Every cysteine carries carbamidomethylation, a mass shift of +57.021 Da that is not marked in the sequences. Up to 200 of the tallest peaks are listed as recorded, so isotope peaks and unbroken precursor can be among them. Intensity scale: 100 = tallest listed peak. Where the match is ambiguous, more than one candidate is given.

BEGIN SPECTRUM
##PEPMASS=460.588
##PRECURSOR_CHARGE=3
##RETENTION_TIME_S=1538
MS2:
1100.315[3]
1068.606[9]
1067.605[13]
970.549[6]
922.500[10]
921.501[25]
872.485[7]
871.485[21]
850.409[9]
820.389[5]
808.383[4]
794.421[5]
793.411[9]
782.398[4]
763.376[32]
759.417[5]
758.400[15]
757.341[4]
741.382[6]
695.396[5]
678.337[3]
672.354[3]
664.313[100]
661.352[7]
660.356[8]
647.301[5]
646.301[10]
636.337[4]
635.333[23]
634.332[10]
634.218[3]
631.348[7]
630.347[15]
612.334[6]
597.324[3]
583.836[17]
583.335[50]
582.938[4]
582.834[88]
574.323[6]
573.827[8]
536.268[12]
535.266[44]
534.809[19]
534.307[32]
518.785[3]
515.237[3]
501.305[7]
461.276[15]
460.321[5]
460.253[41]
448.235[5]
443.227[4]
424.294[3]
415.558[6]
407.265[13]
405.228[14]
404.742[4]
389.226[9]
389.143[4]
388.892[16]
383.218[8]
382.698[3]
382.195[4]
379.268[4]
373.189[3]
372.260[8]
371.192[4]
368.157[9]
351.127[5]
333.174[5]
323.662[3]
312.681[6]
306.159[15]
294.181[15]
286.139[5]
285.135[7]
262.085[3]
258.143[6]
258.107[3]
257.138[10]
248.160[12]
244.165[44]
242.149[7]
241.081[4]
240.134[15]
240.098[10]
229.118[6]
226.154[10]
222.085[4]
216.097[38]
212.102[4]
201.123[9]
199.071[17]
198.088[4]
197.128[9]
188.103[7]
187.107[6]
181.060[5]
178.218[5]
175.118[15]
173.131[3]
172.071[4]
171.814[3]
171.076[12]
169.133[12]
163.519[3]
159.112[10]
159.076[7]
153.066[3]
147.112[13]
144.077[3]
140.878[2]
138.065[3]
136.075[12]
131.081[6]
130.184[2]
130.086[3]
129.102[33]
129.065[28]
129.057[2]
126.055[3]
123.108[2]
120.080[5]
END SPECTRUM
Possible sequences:
1. TNPPVIQEEKPK (0.99)
Mods: none
Backbone bonds with an ion: 10 of 11
From protein: Protein disulfide-isomerase A3 (PDIA3, P30101)
Protein positions: 485-496
Observed mass: 1378.742 Da
Cleavage: one end was not made by the enzyme
Residues the ladder does not order: T1-N2
Peak labels:
582.834,y10 2+
583.335,y10 2+ isotope
244.165,y2
216.097,b2
129.102,y1-H2O
534.307,y9 2+
871.485,y7
534.809,y9 2+ isotope
583.836,y10 2+ 2nd isotope
199.071,b2-NH3
388.892,y10 3+
630.347,y5
758.400,y6
294.181,internal-PPV
407.265,internal-PPVI
1067.605,y9
147.112,y1
226.154,y2-H2O
389.226,y10 3+ isotope
1068.606,y9 isotope
573.827,y10-H2O 2+
372.260,y3
631.348,y5 isotope
872.485,y7 isotope
501.305,y4
188.103,a2
242.149,y4-H2O 2+
970.549,y8
574.323,y10-H2O 2+ isotope
612.334,y5-H2O
741.382,y6-NH3
198.088,b2-H2O
371.192,y6-NH3 2+
130.086,y1-NH3

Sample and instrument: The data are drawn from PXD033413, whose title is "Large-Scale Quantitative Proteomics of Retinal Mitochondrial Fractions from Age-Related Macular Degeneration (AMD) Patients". The sample derives from Homo sapiens. RPE pellets freeze/thawed, differential centrifugation to organelle-enriched fraction; surfactant cocktail extraction, precipitation, on-pellet tryptic digestion; nano-LC (65 cm C18, 180 min) Orbitrap Fusion Lumos DDA, HCD, 240k MS1 (IonStar label-free). Recorded for this sample: material: retinal pigment epithelium, organelle-enriched fraction; clinical group: early AMD (Minnesota Grading System stage 2). The proteins underwent trypsin digestion. The measurements were made on Orbitrap Fusion Lumos.